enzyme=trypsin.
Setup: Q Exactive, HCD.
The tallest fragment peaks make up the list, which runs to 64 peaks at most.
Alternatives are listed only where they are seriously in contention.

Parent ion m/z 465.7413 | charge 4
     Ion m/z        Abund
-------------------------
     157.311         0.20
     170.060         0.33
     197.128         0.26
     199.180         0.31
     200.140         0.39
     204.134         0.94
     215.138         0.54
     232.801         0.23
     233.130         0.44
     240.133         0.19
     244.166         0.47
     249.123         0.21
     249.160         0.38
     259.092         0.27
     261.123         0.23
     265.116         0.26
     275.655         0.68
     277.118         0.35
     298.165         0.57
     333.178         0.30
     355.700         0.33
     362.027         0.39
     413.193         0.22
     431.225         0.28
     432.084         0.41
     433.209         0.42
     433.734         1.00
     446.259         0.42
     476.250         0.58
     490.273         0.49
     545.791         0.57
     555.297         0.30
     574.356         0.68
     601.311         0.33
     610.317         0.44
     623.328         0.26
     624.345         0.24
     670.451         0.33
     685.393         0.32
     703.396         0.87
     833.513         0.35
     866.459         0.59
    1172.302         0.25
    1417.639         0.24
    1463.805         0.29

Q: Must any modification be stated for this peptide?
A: No reportable modification.

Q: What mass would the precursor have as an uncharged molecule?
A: Subtract 1.00728 from the m/z and multiply the result by 4: 1858.936 Da.

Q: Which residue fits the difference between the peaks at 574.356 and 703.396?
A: For a gap of 129.040, the match is glutamate (E), with residue mass 129.043.

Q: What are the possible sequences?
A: AKEFFEELYEKLEGK
Estimated confidence: almost certain

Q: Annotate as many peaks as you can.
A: 433.734 = y7(2+), 204.134 = y2, 703.396 = y6, 574.356 = y5, 866.459 = y7, 476.250 = b4, 545.791 = y9-H2O(2+), 490.273 = y8(2+), 610.317 = y10-H2O(2+), 446.259 = y4, 200.140 = b2, 277.118 = internal-EF, 685.393 = y6-H2O, 333.178 = y3, 259.092 = internal-EE, 623.328 = b5, 249.123 = internal-EF-CO